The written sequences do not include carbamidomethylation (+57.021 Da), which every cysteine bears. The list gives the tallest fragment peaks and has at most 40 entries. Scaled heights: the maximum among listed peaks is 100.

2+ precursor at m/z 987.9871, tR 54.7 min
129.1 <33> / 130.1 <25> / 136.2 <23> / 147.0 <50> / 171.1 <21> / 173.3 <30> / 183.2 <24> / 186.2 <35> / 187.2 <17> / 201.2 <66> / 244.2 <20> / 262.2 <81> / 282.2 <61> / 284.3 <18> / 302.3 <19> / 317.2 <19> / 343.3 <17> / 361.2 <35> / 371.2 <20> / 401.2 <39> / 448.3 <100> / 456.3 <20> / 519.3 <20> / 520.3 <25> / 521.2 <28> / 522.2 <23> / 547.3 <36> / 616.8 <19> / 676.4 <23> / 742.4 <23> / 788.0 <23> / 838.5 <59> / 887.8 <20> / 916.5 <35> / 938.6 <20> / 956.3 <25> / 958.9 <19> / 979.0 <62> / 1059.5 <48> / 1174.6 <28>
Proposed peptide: VTVTGGTGKDGYYEVSVDK
Match confidence: 0.99
PTMs: none | Chemical formula: C86H135N21O32 | Calculated mass: 1973.9582 Da | Error: +0.7 ppm | Share of listed intensity explained: 72% | Bond coverage: 12 of 18 | Precursor neutral mass: 1973.960 Da
Annotated peaks: y1-H2O (129.1), immonium Y (136.2), y1 (147.0), a2 (173.3), b2-H2O (183.2), b2 (201.2), y2 (262.2), b3-H2O (282.2), y3-H2O (343.3), y3 (361.2), b4 (401.2), y4 (448.3), y9-H2O++ (521.2), y5 (547.3), y6 (676.4), y15++ (788.0), y16++ (838.5), y17++ (887.8), b10 (916.5), y18++ (938.6), parent-H2O++ (979.0), y9 (1059.5), y10 (1174.6)

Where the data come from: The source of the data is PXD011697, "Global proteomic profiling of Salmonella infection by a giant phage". Sample conditions: organism: Salmonella enterica serovar Typhimurium; material: cells; medium: M9CA medium with glucose. Proteins were proteolysed with trypsin. MS used: Orbitrap Fusion Lumos. Fragment m/z values are accurate only to about 0.5.